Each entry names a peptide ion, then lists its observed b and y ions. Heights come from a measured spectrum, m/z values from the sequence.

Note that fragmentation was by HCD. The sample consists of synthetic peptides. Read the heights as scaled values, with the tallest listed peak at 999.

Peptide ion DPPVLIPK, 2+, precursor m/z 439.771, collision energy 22
213.087 / 280 [b2];
244.166 / 180 [y2];
310.140 / 30 [b3];
333.731 / 240 [y6++];
357.250 / 30 [y3];
382.257 / 200 [y7++];
409.208 / 20 [b4];
470.334 / 50 [y4];
522.292 / 30 [b5];
569.402 / 50 [y5];
635.376 / 70 [b6];
666.455 / 999 [y6]

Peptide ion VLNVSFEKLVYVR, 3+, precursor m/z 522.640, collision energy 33
175.119 / 130 [y1];
213.160 / 280 [b2];
274.187 / 50 [y2];
327.203 / 140 [b3];
389.253 / 50 [y6++];
437.251 / 250 [y3];
453.774 / 40 [y7++];
527.308 / 110 [y8++];
536.319 / 280 [y4];
570.824 / 639 [y9++];
620.358 / 320 [y10++];
649.403 / 390 [y5];
660.372 / 30 [b6];
677.380 / 999 [y11++];
733.922 / 500 [y12++];
777.498 / 270 [y6];
906.541 / 250 [y7];
917.509 / 30 [b8];
1030.593 / 20 [b9];
1053.609 / 210 [y8];
1140.641 / 500 [y9];
1239.710 / 30 [y10]

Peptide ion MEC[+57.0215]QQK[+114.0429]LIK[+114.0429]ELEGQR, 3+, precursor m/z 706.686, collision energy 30
175.119 / 200 [y1];
261.090 / 310 [b2];
360.199 / 380 [y3];
421.121 / 180 [b3];
487.257 / 390 [y7++];
489.242 / 519 [y4];
516.734 / 60 [b7++];
543.799 / 310 [y8++];
600.341 / 100 [y9++];
602.326 / 589 [y5];
677.238 / 140 [b5];
721.410 / 250 [y10++];
731.368 / 999 [y6];
908.440 / 160 [b13++];
919.376 / 180 [b6];
929.484 / 500 [y13++];
973.506 / 939 [y7];
994.005 / 230 [y14++];
1032.460 / 180 [b7];
1086.590 / 420 [y8];
1145.544 / 190 [b8];
1199.674 / 180 [y9]